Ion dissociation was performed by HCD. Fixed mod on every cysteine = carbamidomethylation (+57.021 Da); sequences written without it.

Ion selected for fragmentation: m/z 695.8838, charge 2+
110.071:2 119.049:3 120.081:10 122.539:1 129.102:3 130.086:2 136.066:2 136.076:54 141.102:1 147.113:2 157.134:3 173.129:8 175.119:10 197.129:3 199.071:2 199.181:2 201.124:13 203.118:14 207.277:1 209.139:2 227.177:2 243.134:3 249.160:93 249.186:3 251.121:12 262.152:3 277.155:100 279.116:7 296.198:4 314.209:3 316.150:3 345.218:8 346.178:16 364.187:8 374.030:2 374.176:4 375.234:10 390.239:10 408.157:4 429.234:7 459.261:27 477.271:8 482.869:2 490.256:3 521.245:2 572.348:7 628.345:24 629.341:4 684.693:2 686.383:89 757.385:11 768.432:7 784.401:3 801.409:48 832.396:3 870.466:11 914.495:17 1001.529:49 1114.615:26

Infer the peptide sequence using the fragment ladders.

Precursor neutral mass is 1389.753 Da (m/z 695.8838, charge state 2+).

y ladder (C-terminus first), start = water + proton (19.018):
y1 175.119: +156.101 = R
y2 262.152: +87.033 = S
y3 375.234: +113.082 = L/I
y4 490.256: +115.022 = D
y6 686.383: +196.127 = a gap consistent with P + V
y7 801.409: +115.026 = D
y8 914.495: +113.086 = L/I
y9 1001.529: +87.034 = S
y10 1114.615: +113.086 = L/I
The last y ion falls 276.15 short of MH+, which corresponds to a gap consistent with L/I + Y

b ions, from the N-terminus, starting at a proton (1.007):
b2 277.155: +276.148 = a gap consistent with L/I + Y
b3 390.239: +113.084 = L/I
b4 477.271: +87.032 = S

Partial sequence: [276.148]LSLD[196.127]DLSR. Any L could be I.

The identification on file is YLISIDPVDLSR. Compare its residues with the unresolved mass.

276.148 Da is YL, whose residues add up to 276.147.
196.127 Da is PV, whose residues add up to 196.121.
Total: 1389.750 Da calculated, 1389.753 Da from the precursor.

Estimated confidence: secure, 99%
Fragment assignments:
- immonium Y, 136.076
- int IS-CO, 173.129
- y1+, 175.119
- int PV, 197.129
- int LI-CO, 199.181
- int IS, 201.124
- int LI, 227.177
- a2+, 249.160
- y2+, 262.152
- b2+, 277.155
- int LIS-H2O, 296.198
- int LIS, 314.209
- int SID, 316.150
- y3+, 375.234
- b3+, 390.239
- int ISID, 429.234
- b4-H2O+, 459.261
- b4+, 477.271
- y4+, 490.256
- b5-H2O+, 572.348
- y6+, 686.383
- y7+, 801.409
- y8+, 914.495
- y9+, 1001.529
- y10+, 1114.615